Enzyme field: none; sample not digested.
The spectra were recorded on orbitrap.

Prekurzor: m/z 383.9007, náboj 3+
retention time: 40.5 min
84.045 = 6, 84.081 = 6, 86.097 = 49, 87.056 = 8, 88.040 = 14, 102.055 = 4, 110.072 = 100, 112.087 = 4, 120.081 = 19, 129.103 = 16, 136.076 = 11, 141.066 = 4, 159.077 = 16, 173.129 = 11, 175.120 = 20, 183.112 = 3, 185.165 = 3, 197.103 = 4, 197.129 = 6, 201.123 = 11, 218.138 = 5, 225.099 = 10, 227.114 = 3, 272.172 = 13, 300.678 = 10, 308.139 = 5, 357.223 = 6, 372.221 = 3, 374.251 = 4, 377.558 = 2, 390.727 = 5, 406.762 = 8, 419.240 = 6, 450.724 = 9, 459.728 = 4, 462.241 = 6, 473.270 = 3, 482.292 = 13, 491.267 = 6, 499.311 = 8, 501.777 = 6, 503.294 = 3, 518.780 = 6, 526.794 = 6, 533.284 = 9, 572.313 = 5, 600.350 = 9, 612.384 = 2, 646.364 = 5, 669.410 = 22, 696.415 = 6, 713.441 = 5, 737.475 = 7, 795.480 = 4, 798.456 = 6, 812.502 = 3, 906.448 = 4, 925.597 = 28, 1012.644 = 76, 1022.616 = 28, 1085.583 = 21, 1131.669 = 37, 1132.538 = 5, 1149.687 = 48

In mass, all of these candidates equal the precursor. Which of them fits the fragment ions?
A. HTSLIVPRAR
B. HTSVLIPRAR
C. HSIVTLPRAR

C (HSIVTLPRAR). For the b and y ions, the match counts are 3 for A, 4 for B and 10 for C.

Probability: 0.99
Annotation:
- 86.097: L/I immonium
- 110.072: H immonium
- 112.087: R-NH3 immonium
- 173.129: int. SI-CO
- 175.120: y(1)
- 183.112: int. SI-H2O
- 197.103: a(2)
- 201.123: int. SI
- 225.099: b(2)
- 357.223: y(6)++
- 406.762: y(7)++
- 419.240: b(4)-H2O
- 482.292: y(4)-NH3
- 499.311: y(4)
- 612.384: y(5)
- 696.415: y(6)-NH3
- 713.441: y(6)
- 795.480: y(7)-NH3
- 812.502: y(7)
- 925.597: y(8)
- 1012.644: y(9)
- 1149.687: parent